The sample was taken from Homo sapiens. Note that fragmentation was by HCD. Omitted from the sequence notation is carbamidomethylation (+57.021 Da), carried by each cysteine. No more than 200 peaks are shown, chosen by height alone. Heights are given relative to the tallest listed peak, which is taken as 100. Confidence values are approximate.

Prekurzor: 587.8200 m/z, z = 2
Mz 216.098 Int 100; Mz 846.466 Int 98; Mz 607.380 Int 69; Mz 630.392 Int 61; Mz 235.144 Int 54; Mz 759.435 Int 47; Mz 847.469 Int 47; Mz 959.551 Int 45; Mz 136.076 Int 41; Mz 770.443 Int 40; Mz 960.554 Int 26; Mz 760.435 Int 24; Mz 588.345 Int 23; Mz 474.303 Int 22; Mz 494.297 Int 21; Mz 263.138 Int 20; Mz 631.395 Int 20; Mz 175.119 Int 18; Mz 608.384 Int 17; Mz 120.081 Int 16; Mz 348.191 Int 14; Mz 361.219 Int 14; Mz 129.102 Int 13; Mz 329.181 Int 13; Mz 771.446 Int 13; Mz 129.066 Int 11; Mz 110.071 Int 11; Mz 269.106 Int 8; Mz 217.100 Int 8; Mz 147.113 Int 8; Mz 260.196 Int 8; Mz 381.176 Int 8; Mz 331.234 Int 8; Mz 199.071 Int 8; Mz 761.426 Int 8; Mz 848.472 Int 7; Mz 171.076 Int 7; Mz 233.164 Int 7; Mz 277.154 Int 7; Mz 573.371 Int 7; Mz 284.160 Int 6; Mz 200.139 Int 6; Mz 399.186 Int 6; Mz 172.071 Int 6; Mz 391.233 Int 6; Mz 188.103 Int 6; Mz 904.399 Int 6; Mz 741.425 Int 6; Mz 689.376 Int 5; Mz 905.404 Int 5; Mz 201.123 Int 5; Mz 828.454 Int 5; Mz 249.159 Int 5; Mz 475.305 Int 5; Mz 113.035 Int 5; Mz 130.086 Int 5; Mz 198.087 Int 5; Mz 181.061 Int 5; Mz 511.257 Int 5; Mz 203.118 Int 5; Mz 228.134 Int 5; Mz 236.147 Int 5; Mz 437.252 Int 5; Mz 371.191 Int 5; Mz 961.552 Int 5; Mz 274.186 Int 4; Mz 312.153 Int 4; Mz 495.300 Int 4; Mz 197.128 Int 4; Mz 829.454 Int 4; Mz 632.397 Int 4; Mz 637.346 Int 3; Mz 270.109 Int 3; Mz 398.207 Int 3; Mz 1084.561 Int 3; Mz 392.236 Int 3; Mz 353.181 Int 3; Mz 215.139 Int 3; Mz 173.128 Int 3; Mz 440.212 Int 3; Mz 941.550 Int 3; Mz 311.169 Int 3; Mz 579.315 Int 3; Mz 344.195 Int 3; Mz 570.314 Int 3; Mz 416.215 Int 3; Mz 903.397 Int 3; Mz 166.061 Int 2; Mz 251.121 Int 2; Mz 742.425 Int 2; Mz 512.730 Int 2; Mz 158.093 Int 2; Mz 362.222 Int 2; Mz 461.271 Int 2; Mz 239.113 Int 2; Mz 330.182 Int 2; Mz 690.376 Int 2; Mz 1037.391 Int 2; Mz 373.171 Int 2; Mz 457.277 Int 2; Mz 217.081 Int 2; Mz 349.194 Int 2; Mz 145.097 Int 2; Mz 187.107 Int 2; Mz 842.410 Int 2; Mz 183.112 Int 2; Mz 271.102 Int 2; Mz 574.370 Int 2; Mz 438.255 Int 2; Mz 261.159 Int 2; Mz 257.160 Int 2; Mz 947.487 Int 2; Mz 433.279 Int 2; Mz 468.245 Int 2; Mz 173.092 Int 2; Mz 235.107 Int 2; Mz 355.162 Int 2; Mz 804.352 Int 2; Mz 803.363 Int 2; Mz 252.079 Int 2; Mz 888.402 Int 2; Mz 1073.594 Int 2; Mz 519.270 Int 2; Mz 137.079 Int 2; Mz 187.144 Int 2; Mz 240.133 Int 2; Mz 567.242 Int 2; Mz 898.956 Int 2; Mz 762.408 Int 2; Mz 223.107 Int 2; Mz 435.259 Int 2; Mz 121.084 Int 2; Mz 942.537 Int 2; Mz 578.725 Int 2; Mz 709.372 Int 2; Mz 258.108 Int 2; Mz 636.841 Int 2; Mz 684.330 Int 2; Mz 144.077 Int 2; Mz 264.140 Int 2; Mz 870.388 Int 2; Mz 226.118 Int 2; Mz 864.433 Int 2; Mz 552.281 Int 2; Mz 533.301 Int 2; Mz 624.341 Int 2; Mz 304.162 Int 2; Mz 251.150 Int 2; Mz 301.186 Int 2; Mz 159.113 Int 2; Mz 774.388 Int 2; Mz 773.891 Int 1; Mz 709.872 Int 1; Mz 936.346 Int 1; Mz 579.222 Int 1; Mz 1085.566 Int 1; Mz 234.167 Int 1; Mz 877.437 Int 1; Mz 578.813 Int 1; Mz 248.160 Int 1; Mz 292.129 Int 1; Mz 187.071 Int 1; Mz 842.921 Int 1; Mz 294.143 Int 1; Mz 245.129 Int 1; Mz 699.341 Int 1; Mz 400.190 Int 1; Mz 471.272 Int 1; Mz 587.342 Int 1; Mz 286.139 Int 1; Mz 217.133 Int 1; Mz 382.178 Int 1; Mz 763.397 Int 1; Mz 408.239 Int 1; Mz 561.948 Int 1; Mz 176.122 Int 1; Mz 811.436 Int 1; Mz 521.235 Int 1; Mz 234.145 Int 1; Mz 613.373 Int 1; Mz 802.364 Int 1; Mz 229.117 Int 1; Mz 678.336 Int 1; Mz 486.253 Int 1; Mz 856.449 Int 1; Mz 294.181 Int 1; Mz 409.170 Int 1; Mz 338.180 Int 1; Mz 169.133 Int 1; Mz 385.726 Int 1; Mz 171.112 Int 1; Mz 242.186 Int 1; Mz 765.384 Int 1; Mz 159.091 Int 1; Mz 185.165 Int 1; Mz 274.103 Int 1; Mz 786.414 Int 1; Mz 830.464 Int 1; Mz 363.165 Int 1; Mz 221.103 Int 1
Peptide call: TNLSEGVLSVR - 90%
Modifications: none
Chemical formula: C49H87N15O18
Monoisotopic mass: 1173.6354 Da
Precursor mass error: -8.4 ppm
Taxon: Homo sapiens
Measured neutral mass: 1173.625 Da
What each peak is: y(1)-NH3 (158.093) | int SV-CO (159.113) | int LS-CO (173.128) | y(1) (175.119) | y(1) 13C (176.122) | int LS-H2O (183.112) | int EG (187.071) | int SV (187.107) | a(2) (188.103) | b(2)-H2O (198.087) | b(2)-NH3 (199.071) | int NL-CO (200.139) | int LS (201.123) | b(2) (216.098) | int SE (217.081) | b(2) 13C (217.100) | int NL (228.134) | y(2)-NH3 (257.160) | int SEG (274.103) | y(2) (274.186) | int EGV (286.139) | a(3) (301.186) | b(3)-H2O (311.169) | b(3)-NH3 (312.153) | b(3) (329.181) | b(3) 13C (330.182) | y(3)-NH3 (344.195) | y(3) (361.219) | y(3) 13C (362.222) | int SEGV (373.171) | b(4)-H2O (398.207) | b(4)-NH3 (399.186) | b(4)-NH3 13C (400.190) | b(4) (416.215) | y(4)-NH3 (457.277) | y(9)-H2O^2 (471.272) | y(4) (474.303) | y(4) 13C (475.305) | y(5) (573.371) | y(5) 13C (574.370) | precursor-H2O^2 (578.813) | precursor-NH3^2 (579.315) | y(6) (630.392) | y(6) 13C (631.395) | y(6) 13C2 (632.397) | y(7)-H2O (741.425) | y(7)-H2O 13C (742.425) | y(7) (759.435) | y(7) 13C (760.435) | y(8)-H2O (828.454) | y(8)-H2O 13C (829.454) | y(8)-H2O 13C2 (830.464) | y(8) (846.466) | y(8) 13C (847.469) | y(8) 13C2 (848.472) | y(9) (959.551) | y(9) 13C (960.554) | y(9) 13C2 (961.552) | y(10) (1073.594)